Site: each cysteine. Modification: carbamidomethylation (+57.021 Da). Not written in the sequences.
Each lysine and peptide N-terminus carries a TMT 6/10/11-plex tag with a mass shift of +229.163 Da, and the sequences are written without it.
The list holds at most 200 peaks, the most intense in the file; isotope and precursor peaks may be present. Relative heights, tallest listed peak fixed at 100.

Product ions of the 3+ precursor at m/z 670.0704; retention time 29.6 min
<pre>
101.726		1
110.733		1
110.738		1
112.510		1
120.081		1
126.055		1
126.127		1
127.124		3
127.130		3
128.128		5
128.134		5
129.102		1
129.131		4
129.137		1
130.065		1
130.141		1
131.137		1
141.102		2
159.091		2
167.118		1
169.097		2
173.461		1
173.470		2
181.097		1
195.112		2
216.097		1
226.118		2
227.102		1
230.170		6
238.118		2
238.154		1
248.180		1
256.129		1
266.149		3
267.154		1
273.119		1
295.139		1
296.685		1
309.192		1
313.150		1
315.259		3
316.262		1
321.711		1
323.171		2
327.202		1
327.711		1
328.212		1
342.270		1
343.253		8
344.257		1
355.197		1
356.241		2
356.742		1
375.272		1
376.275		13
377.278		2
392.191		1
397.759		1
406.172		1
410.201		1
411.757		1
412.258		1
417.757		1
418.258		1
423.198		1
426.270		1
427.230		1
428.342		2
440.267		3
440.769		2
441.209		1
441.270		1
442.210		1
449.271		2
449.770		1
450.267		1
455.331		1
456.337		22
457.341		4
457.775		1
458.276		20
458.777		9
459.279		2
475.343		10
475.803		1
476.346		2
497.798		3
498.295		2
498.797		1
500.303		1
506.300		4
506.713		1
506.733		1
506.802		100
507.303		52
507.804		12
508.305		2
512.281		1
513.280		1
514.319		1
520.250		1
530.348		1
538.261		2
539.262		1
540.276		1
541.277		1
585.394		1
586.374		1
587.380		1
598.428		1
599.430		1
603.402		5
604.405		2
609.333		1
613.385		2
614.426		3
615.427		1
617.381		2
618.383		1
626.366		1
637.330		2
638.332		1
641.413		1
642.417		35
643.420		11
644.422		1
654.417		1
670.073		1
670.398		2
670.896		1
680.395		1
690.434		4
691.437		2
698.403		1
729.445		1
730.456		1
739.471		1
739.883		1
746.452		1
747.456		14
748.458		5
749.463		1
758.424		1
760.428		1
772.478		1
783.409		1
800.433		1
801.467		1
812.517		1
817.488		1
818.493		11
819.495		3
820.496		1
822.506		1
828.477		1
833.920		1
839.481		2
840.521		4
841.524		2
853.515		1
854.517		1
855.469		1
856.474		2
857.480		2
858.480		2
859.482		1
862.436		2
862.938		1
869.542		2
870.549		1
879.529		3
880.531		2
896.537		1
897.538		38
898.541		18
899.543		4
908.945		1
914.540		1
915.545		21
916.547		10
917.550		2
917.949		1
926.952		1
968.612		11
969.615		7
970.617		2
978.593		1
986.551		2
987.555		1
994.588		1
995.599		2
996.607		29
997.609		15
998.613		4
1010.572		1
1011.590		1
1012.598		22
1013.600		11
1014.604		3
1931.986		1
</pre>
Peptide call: IIWPTGVPPAGSQVK, probability 0.99
Modifications: only the fixed ones | Calculated monoisotopic mass: 2007.1923 Da | Error: -1.4 ppm | Share of listed intensity explained: 88% | Bonds covered: 14 of 14 | Organism: Chaetomium thermophilum | Residues the ladder does not order: none
Marked peaks:
y8++	506.802
y8++ M+1	507.303
b6+	897.538
b3+	642.417
b7+	996.607
y8+	1012.598
b2+	456.337
y7+	915.545
y7++	458.276
b6+ M+1	898.541
b7+ M+1	997.609
y5+	747.456
y1+	376.275
y8++ M+2	507.804
a7+	968.612
b3+ M+1	643.420
y8+ M+1	1013.600
y6+	818.493
y7+ M+1	916.547
y2+	475.343
y7++ M+1	458.777
b1+	343.253
a7+ M+1	969.615
cleaved tag	230.170
y3+	603.402
reporter ion	128.128
y5+ M+1	748.458
reporter ion	128.134
b7+ M+2	998.613
b2+ M+1	457.341
y4+	690.434
b5+	840.521
reporter ion	129.131
b6+ M+2	899.543
int PPA	266.149
b6-H2O+	879.529
a3+	614.426
y6+ M+1	819.495
y8+ M+2	1014.604
y8-H2O++	497.798
a1+	315.259
reporter ion	127.130
reporter ion	127.124
int PA	169.097
y7-H2O++	449.271
y8-H2O++ M+1	498.295
int PPAGSQ	538.261
y7++ M+2	459.279
imm(W)	159.091
int PP	195.112
y7+ M+2	917.550
int PA-CO	141.102
int PPAG	323.171
a6+	869.542
y2+ M+1	476.346
int PTG-H2O	238.118
b5+ M+1	841.524
y1+ M+1	377.278
b6-H2O+ M+1	880.531
y4+ M+1	691.437
a7+ M+2	970.617
y8++ M+3	508.305
y3+ M+1	604.405
a2+	428.342
int PAG	226.118
y8-H2O+ M+1	995.599
y3-NH3+	586.374
y7-H2O++ M+1	449.770
a3+ M+1	615.427
b3+ M+2	644.422
y8-H2O+	994.588
int PPAGS	410.201
int PAGSQ	441.209
reporter ion	126.127
a6+ M+1	870.549
int PAGS	313.150
b1+ M+1	344.257
int PTG	256.129
y5+ M+2	749.463
parent+++	670.073
int PAGSQV	540.276
reporter ion	129.137
b4+	739.471
int PP-CO	167.118
y3-H2O+	585.394
y6+ M+2	820.496
int PPA M+1	267.154
int PTGV	355.197
y7-H2O++ M+2	450.267
reporter ion	131.137
int PAGSQV M+1	541.277
b7-H2O+	978.593
y8-H2O++ M+2	498.797
int SQ	216.097
y5-H2O+	729.445
int PPAGSQ M+1	539.262
int WPTG	442.210
int GSQ	273.119
reporter ion	130.141
y3-NH3+ M+1	587.380
b5-H2O+	822.506
y6-NH3+	801.467
a1+ M+1	316.262
y11-H2O++	626.366
a5+	812.517

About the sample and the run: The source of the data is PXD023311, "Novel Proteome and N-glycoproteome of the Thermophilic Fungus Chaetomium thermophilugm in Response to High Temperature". The biological source of the sample is Thermochaetoides thermophila. Protease for the digest: trypsin. The fragmentation method was HCD, and the measurements were made on Q Exactive Plus.